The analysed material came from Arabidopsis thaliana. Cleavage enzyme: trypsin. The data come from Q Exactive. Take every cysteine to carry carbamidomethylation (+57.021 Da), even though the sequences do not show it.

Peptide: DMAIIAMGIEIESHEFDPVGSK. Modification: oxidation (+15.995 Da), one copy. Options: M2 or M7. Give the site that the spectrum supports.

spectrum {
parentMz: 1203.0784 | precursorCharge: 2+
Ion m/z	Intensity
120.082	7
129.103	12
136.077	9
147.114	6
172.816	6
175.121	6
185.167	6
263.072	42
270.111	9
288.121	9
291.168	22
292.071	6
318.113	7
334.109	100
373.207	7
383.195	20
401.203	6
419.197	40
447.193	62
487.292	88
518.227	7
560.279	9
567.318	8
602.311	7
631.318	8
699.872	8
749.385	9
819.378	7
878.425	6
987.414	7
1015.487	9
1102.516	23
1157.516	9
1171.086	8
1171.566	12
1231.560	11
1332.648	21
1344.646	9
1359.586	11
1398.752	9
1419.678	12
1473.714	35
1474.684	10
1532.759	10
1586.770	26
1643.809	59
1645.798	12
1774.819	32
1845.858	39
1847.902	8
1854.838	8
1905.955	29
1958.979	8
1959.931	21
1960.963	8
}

Placement on M2 fits b2+ at 263.072, b3+ at 334.109 and b4+ at 447.193; placement on M7 does not. Site = M2; peptide = DM[Oxidation]AIIAMGIEIESHEFDPVGSK.

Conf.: 99%
Explained peaks: 147.114 y1+, 291.168 y3+, 487.292 y5+, 602.311 y6+, 749.385 y7+, 878.425 y8+, 1015.487 y9+, 1102.516 y10+, 1231.560 y11+, 1344.646 y12+, 1473.714 y13+, 1586.770 y14+, 1643.809 y15+, 1774.819 y16+, 1845.858 y17+, 1958.979 y18+, 263.072 b2+, 334.109 b3+, 447.193 b4+, 560.279 b5+, 631.318 b6+, 819.378 b8+, 129.103 y1-H2O+, 373.207 y4-NH3+, 270.111 b3-CH4SO+, 383.195 b4-CH4SO+, 567.318 b6-CH4SO+, 419.197 a4+, 1171.086 precursor-CH4SO++, 120.082 immonium F